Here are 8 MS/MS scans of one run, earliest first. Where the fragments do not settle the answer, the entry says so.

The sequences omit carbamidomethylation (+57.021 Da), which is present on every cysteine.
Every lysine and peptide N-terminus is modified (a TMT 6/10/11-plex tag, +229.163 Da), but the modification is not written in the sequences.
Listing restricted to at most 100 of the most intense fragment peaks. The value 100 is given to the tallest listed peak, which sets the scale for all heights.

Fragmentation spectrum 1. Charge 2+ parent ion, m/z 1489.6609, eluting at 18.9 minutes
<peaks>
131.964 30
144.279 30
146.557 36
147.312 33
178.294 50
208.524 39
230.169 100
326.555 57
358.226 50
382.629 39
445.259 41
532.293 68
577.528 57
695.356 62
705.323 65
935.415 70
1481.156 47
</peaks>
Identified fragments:
- y8, 705.32
- y10, 935.42
- b1, 358.23
- b2, 445.26
- b3, 532.29
- b4, 695.36
- tag ion, 230.17
Shortlist:
1) QSSYGQQSYNNQGQQN(deam)TESSGGQGGR via the M+1 peak: 0.50
2) anything else: 0.50
Precursor neutral mass: 2977.307 Da (M+1 peak)

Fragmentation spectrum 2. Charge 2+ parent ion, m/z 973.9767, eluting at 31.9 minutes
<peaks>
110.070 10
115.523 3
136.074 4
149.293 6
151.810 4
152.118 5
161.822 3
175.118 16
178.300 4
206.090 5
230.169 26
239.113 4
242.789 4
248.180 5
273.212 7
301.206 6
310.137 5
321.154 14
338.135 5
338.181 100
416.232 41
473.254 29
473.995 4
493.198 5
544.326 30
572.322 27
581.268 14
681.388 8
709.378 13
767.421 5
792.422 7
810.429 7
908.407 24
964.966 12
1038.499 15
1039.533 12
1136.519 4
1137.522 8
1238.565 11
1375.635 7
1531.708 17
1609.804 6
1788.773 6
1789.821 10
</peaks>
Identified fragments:
- y1, 175.12
- y2, 338.18
- y5, 581.27
- y8, 908.41
- y10, 1136.52
- b1, 301.21
- b2, 416.23
- b3, 473.25
- b4, 572.32
- b5, 709.38
- b6, 810.43
- y2-NH3, 321.15
- y4-NH3, 493.20
- b6-H2O, 792.42
- a1, 273.21
- a4, 544.33
- a5, 681.39
- precursor-NH3++, 964.97
- int(HT), 239.11
- imm. H, 110.07
- imm. Y, 136.07
- tag ion, 230.17
- y10 iso1, 1137.52
Shortlist:
1) ADGVHTVEPTEAGDYR via the M+1 peak: 0.99
Elemental formula: C80[13C]4H129N22[15N]O30 | Calculated monoisotopic mass: 1944.9380 Da | Bonds covered: 10 of 15 | Precursor neutral mass: 1945.939 Da (M+1 peak)

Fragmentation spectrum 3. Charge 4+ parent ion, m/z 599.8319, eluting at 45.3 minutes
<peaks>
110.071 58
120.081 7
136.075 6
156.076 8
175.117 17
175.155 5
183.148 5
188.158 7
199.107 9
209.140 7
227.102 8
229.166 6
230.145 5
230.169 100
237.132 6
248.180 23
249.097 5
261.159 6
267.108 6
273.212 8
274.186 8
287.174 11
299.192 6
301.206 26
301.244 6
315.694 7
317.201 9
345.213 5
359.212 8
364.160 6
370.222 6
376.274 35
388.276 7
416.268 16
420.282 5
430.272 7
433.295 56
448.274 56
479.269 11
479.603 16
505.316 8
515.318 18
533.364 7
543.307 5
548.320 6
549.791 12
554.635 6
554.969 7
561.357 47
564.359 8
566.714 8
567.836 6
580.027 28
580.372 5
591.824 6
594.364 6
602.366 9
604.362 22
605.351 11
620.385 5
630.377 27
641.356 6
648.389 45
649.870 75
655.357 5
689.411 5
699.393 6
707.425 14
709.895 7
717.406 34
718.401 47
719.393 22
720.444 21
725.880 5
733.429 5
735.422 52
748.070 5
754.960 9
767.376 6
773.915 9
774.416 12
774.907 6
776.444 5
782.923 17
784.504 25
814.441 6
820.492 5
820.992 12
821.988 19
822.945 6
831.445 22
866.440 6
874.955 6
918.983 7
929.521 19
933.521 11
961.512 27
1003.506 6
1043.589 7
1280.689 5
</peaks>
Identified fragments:
- y1, 376.27
- y2, 433.30
- y3, 548.32
- y5, 719.39
- y7, 929.52
- y10++, 649.87
- y11++, 718.40
- y11+++, 479.27
- y13++, 831.45
- y13+++, 554.64
- y14++, 874.96
- b1, 301.21
- b2, 448.27
- b3, 561.36
- b4, 648.39
- b5, 735.42
- b7, 961.51
- b8++, 549.79
- b12++, 782.92
- y2-NH3, 416.27
- y9-NH3++, 591.82
- y10-NH3++, 641.36
- y11-NH3++, 709.90
- y14-NH3++, 866.44
- b4-H2O, 630.38
- b5-H2O, 717.41
- b11-NH3++, 725.88
- b12-H2O++, 773.92
- b12-NH3++, 774.42
- a1, 273.21
- a2, 420.28
- a3, 533.36
- a5, 707.43
- a7, 933.52
- int(PE-CO), 199.11
- int(HV-CO), 209.14
- int(PE), 227.10
- int(HV), 237.13
- int(EH-H2O), 249.10
- int(FL), 261.16
- int(EH), 267.11
- int(PEH), 364.16
- imm. H, 110.07
- imm. F, 120.08
- tag ion, 230.17
- y11+++ iso1, 479.60
- y13+++ iso1, 554.97
Shortlist:
1) AFLSSPEHVNRPINGN(deam)GK: 0.65
2) AFLSSPEHVNRPIN(deam)GNGK: 0.30
Precursor neutral mass: 2395.298 Da

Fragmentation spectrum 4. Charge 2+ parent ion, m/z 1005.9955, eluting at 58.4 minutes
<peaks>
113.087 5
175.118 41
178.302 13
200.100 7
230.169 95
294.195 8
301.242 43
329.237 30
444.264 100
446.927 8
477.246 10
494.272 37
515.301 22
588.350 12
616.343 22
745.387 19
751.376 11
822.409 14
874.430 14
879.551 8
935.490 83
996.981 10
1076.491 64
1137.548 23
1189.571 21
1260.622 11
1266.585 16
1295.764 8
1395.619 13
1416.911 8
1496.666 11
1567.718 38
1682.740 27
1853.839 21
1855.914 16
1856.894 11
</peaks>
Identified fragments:
- y1, 175.12
- y4, 494.27
- y6, 751.38
- y7, 822.41
- y8, 935.49
- y10, 1137.55
- y11, 1266.59
- y12, 1395.62
- y13, 1496.67
- y14, 1567.72
- y15, 1682.74
- b1, 329.24
- b2, 444.26
- b3, 515.30
- b4, 616.34
- b5, 745.39
- b6, 874.43
- b8, 1076.49
- b9, 1189.57
- b10, 1260.62
- y4-NH3, 477.25
- a1, 301.24
- a4, 588.35
- precursor-H2O++, 996.98
- int(AQ), 200.10
- tag ion, 230.17
Shortlist:
1) VDATEESDLAQQ(deam)YGVR: 0.75
2) VDATEESDLAQ(deam)QYGVR: 0.20
Precursor neutral mass: 2009.976 Da

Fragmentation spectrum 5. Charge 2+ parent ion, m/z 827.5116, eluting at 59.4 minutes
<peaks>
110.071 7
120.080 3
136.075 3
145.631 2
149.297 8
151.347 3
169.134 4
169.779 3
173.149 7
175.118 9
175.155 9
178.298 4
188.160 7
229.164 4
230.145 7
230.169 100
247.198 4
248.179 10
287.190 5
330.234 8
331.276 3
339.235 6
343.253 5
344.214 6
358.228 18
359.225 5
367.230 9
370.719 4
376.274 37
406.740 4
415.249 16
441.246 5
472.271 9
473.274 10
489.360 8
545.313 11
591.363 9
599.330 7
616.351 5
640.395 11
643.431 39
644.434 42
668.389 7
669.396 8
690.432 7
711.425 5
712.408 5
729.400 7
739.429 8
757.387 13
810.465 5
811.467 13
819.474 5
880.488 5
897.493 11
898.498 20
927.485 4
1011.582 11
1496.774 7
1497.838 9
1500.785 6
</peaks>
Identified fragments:
- y1, 376.27
- y2, 489.36
- y4, 643.43
- b1, 358.23
- b2, 415.25
- b3, 472.27
- b5, 668.39
- b6, 739.43
- b7, 810.47
- b8, 897.49
- a1, 330.23
- a5, 640.40
- tag ion, 230.17
- y4 iso1, 644.43
- b5 iso1, 669.40
- b7 iso1, 811.47
- b8 iso1, 898.50
Shortlist:
1) QGGPVAASIPGIK via the M+1 peak: 0.99
Elemental formula: C69[13C]8H131N17[15N]2O20 | Calculated monoisotopic mass: 1652.0027 Da | Bonds covered: 10 of 12 | Precursor neutral mass: 1653.009 Da (M+1 peak)

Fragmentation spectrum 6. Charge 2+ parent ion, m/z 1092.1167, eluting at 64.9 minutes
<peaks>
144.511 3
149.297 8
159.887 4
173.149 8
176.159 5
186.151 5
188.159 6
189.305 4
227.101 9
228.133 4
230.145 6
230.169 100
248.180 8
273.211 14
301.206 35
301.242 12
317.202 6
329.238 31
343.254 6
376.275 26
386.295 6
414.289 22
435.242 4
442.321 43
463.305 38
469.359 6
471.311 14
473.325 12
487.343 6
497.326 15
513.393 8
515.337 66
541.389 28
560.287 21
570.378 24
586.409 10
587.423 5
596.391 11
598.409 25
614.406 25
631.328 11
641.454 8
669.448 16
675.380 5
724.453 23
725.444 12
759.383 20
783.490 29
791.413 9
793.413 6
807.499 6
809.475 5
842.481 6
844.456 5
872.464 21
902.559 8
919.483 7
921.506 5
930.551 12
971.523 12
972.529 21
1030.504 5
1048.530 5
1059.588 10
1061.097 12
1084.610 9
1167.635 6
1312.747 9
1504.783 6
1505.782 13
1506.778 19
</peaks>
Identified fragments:
- y1, 376.28
- y2, 473.33
- y3, 570.38
- y5, 724.45
- b1, 317.20
- b3, 560.29
- b4, 631.33
- b5, 759.38
- b6, 872.46
- b7, 971.52
- b8, 1084.61
- tag ion, 230.17
- b7 iso1, 972.53
Shortlist:
1) SQDAQLVLLNM(ox)PGPPK via the M+1 peak: 0.65
2) SQDAQLVLLN(deam)M(ox)PGPPK: 0.35
Precursor neutral mass: 2182.219 Da (M+1 peak)

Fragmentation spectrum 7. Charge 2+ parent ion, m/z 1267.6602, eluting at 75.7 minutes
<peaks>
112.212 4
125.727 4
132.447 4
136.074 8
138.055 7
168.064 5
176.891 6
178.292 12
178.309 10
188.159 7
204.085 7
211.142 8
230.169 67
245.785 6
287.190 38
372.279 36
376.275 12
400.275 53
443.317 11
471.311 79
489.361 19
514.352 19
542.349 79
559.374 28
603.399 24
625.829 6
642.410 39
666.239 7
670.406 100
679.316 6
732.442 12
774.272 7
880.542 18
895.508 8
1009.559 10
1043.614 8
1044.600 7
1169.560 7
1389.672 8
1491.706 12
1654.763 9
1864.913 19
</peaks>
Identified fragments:
- y2, 489.36
- y3, 603.40
- y4, 732.44
- y5, 895.51
- y6, 1009.56
- y9, 1389.67
- b1, 287.19
- b2, 400.28
- b3, 471.31
- b4, 542.35
- b5, 670.41
- b7, 880.54
- b8, 1043.61
- a2, 372.28
- a3, 443.32
- a4, 514.35
- a5, 642.41
- int(PL), 211.14
- imm. Y, 136.07
- tag ion, 230.17
Shortlist:
1) GIAAQPLYTGYCNYENKI via the M+1 peak: 0.65
2) GIAAQPLYTGYCN(deam)YENKI: 0.35
Precursor neutral mass: 2533.306 Da (M+1 peak)

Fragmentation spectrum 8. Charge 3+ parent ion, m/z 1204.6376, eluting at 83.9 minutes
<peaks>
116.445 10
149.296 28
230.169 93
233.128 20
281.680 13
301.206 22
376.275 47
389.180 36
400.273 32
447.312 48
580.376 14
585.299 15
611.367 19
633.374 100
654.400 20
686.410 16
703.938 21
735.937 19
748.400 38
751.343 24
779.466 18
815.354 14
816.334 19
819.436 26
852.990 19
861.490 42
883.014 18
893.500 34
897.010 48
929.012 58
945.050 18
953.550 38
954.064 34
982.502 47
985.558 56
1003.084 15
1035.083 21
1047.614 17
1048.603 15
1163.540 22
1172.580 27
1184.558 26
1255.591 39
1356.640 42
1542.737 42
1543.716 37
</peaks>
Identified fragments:
- y1, 376.28
- y2, 447.31
- y4, 633.37
- y5, 748.40
- y6, 819.44
- y7, 982.50
- y9, 1184.56
- y10, 1255.59
- y11, 1356.64
- y12, 1542.74
- b1, 301.21
- b5, 1047.61
- b8++, 686.41
- b9++, 735.94
- b10++, 779.47
- b12++, 893.50
- b13++, 929.01
- b14++, 985.56
- b15++, 1035.08
- tag ion, 230.17
Shortlist:
1) AM(ox)ELKPLNVSNNALVWTASDYADGEAK via the M+1 peak: 0.99
Elemental formula: C151[13C]12H259N36[15N]3O50S | Calculated monoisotopic mass: 3609.8957 Da | Bonds covered: 18 of 26 | Precursor neutral mass: 3610.891 Da (M+1 peak)

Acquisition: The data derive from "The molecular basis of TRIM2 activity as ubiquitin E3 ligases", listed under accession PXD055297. Organisms in this study: Homo sapiens and Mus musculus. The proteins were cleaved with trypsin. For these spectra the fragmentation method was HCD.